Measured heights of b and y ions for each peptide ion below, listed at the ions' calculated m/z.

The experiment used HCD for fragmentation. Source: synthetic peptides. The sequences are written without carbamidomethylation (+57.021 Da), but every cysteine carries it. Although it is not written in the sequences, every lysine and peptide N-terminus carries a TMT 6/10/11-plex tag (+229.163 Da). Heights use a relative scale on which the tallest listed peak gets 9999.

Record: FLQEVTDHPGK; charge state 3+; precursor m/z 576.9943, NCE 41
[265.679,1400] = y3^2,
[334.208,200] = y4^2,
[376.276,2199] = y1,
[377.239,1999] = b1,
[433.297,4099] = y2,
[490.323,2400] = b2,
[530.350,9999] = y3,
[600.317,200] = b8^2,
[618.381,2700] = b3,
[667.409,300] = y4,
[747.424,4499] = b4,
[782.436,200] = y5,
[846.492,1200] = b5,
[883.484,200] = y6,
[947.540,500] = b6,
[1062.567,2300] = b7

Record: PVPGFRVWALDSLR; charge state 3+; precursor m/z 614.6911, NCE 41
[175.119,9999] = y1,
[288.203,500] = y2,
[327.223,300] = b1,
[375.235,9799] = y3,
[426.291,4599] = b2,
[442.271,1200] = b6^2,
[490.262,800] = y4,
[491.805,300] = b7^2,
[558.320,100] = y9^2,
[580.366,1600] = b4,
[584.845,600] = b8^2,
[603.346,1200] = y5,
[620.364,1400] = b9^2,
[674.383,2099] = y6,
[676.906,400] = b10^2,
[708.891,1600] = y12^2,
[727.434,500] = b5,
[734.419,3401] = b11^2,
[758.425,500] = y13^2,
[777.935,800] = b12^2,
[834.477,600] = b13^2,
[860.462,2099] = y7,
[959.531,900] = y8,
[1239.720,200] = b9

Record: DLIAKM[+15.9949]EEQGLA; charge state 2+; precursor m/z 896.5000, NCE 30
[203.139,238] = y2,
[345.197,8212] = b1,
[388.219,595] = y4,
[458.281,5356] = b2,
[517.262,119] = y5,
[571.365,5834] = b3,
[573.852,952] = b6^2,
[638.373,2500] = b7^2,
[642.402,2856] = b4,
[702.894,5478] = b8^2,
[766.923,6308] = b9^2,
[795.434,8808] = b10^2,
[851.976,9999] = b11^2,
[999.660,1071] = b5,
[1150.598,595] = y8,
[1221.635,1071] = y9,
[1275.738,119] = b7,
[1334.719,476] = y10,
[1404.781,238] = b8,
[1447.803,476] = y11

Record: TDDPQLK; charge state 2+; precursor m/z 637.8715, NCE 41
[331.218,800] = b1,
[376.276,2800] = y1,
[446.245,3000] = b2,
[489.360,1800] = y2,
[561.272,9999] = b3,
[617.418,500] = y3,
[658.325,100] = b4,
[714.471,8700] = y4,
[786.383,1000] = b5,
[829.498,800] = y5,
[899.467,500] = b6,
[944.525,300] = y6

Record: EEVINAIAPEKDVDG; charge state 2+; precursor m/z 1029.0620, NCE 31
[359.213,2700] = b1,
[488.255,6298] = b2,
[587.324,7299] = b3,
[700.408,5497] = b4,
[762.419,1899] = y5,
[814.451,4199] = b5,
[826.985,1800] = b11^2,
[884.498,8197] = b12^2,
[885.488,6601] = b6,
[891.462,300] = y6,
[934.032,2099] = b13^2,
[988.515,9999] = y7,
[991.546,8598] = b14^2,
[998.572,6298] = b7,
[1059.552,6498] = y8,
[1069.609,5600] = b8,
[1172.636,1999] = y9,
[1243.673,1200] = y10,
[1295.704,300] = b10,
[1357.716,2099] = y11,
[1470.800,1000] = y12,
[1569.869,400] = y13,
[1698.911,200] = y14

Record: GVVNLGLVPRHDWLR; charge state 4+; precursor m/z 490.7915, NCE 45
[175.119,4599] = y1,
[287.192,3798] = b1,
[288.203,700] = y2,
[363.688,400] = y5^2,
[386.260,9999] = b2,
[474.282,3200] = y3,
[485.328,4899] = b3,
[490.265,900] = y7^2,
[539.799,600] = y8^2,
[589.309,800] = y4,
[596.341,500] = y9^2,
[599.371,5297] = b4,
[624.852,1100] = y10^2,
[681.394,100] = y11^2,
[686.425,300] = b11^2,
[712.456,200] = b5,
[726.368,1500] = y5,
[738.415,100] = y12^2,
[769.477,700] = b6

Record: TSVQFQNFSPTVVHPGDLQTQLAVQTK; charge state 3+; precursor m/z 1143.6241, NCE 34
[331.218,1899] = b1,
[376.276,5800] = y1,
[418.250,2300] = b2,
[477.323,5200] = y2,
[517.318,4499] = b3,
[605.382,6201] = y3,
[645.377,8598] = b4,
[704.450,4499] = y4,
[775.488,6201] = y5,
[792.445,5297] = b5,
[814.464,3200] = y13^2,
[882.994,1800] = y14^2,
[888.572,3798] = y6,
[901.475,1200] = b14^2,
[920.504,6098] = b6,
[932.528,400] = y15^2,
[978.512,800] = b16^2,
[1016.630,2700] = y7,
[1034.547,5898] = b7,
[1036.026,1200] = b17^2,
[1081.113,600] = y18^2,
[1117.678,3601] = y8,
[1156.597,500] = b19^2,
[1181.615,6601] = b8,
[1245.736,1700] = y9,
[1268.647,9999] = b9,
[1271.150,700] = b21^2,
[1327.692,600] = b22^2,
[1358.820,2300] = y10,
[1363.211,600] = b23^2,
[1466.748,1400] = b11,
[1473.847,600] = y11,
[1530.869,1999] = y12,
[1549.827,500] = y26^2,
[1565.816,2099] = b12,
[1627.922,9301] = y13,
[1664.885,3000] = b13,
[1764.981,900] = y14,
[1801.943,1200] = b14

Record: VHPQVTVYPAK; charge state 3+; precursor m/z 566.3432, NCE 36
[272.686,1979] = y3^2,
[282.179,417] = b3^2,
[329.239,1354] = b1,
[346.208,6249] = b4^2,
[354.218,417] = y4^2,
[376.276,2707] = y1,
[395.742,2917] = b5^2,
[446.266,1979] = b6^2,
[447.313,2084] = y2,
[466.298,6772] = b2,
[495.800,417] = b7^2,
[544.366,9999] = y3,
[563.350,208] = b3,
[691.409,729] = b4,
[707.429,3750] = y4,
[790.477,312] = b5,
[806.497,625] = y5,
[891.525,417] = b6,
[907.545,625] = y6,
[990.593,312] = b7,
[1006.613,312] = y7,
[1153.657,208] = b8

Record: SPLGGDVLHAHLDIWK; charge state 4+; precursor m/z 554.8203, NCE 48
[317.202,9999] = b1,
[376.276,6201] = y1,
[414.255,500] = b2,
[527.339,1300] = b3,
[553.314,600] = b9^2,
[562.355,4199] = y2,
[584.361,600] = b4,
[588.832,300] = b10^2,
[641.382,500] = b5,
[675.439,1000] = y3,
[756.409,4799] = b6,
[790.466,800] = y4,
[855.477,1400] = b7,
[903.550,400] = y5,
[968.561,1400] = b8,
[1040.609,100] = y6,
[1105.620,100] = b9

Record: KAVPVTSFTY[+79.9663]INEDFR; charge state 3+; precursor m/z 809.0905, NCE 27
[175.119,400] = y1,
[294.218,200] = b1^2,
[322.187,4699] = y2,
[329.736,700] = b2^2,
[379.270,9999] = b3^2,
[427.797,200] = b4^2,
[437.214,500] = y3,
[477.331,2900] = b5^2,
[527.855,2300] = b6^2,
[566.257,200] = y4,
[569.234,500] = y8^2,
[571.371,2099] = b7^2,
[587.428,100] = b1,
[642.768,600] = y9^2,
[644.905,1500] = b8^2,
[658.465,300] = b2,
[680.300,600] = y5,
[686.284,200] = y10^2,
[695.429,1300] = b9^2,
[736.808,200] = y11^2,
[757.534,1700] = b3,
[793.384,600] = y6,
[816.944,1000] = b10^2,
[834.869,1200] = y13^2,
[873.486,800] = b11^2,
[930.507,300] = b12^2,
[953.655,400] = b5,
[995.029,400] = b13^2,
[1036.414,600] = y7,
[1052.542,2800] = b14^2,
[1054.703,300] = b6,
[1126.076,200] = b15^2,
[1137.461,1000] = y8,
[1141.734,200] = b7,
[1284.530,500] = y9,
[1371.562,600] = y10,
[1472.609,600] = y11,
[1571.678,100] = y12,
[1668.731,1300] = y13